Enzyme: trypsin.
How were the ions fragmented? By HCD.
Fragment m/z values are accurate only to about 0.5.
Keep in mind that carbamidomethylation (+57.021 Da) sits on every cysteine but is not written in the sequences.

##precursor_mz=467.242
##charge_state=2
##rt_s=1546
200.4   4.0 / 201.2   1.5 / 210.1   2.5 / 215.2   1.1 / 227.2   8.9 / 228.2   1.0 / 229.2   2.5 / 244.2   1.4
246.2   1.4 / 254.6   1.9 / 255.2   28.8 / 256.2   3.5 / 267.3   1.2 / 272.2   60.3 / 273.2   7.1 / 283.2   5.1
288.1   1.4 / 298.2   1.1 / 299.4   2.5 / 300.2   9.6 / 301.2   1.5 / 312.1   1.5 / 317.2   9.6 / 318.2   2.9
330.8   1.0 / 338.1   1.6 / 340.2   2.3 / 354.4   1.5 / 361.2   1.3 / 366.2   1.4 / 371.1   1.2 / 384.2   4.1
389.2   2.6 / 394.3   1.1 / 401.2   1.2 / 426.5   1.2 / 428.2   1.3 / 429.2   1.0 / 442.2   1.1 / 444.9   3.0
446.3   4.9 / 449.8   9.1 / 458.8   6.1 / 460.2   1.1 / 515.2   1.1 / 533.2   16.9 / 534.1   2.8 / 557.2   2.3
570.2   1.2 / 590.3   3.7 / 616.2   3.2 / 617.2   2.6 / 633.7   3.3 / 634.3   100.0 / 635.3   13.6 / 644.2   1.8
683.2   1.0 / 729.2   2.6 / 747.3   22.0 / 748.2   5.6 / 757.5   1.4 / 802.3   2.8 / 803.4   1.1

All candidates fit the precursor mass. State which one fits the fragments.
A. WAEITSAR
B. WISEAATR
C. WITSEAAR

C, i.e. WITSEAAR. Count of matched b and y ions: 2 for A, 4 for B and 10 for C.

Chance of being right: 0.99
Explained peaks:
317.2 → y3
446.3 → y4
533.2 → y5
634.3 → y6
747.3 → y7
300.2 → b2
616.2 → y6-H2O
384.2 → b3-NH3
272.2 → a2
534.1 → y5 isotope
635.3 → y6 isotope
748.2 → y7 isotope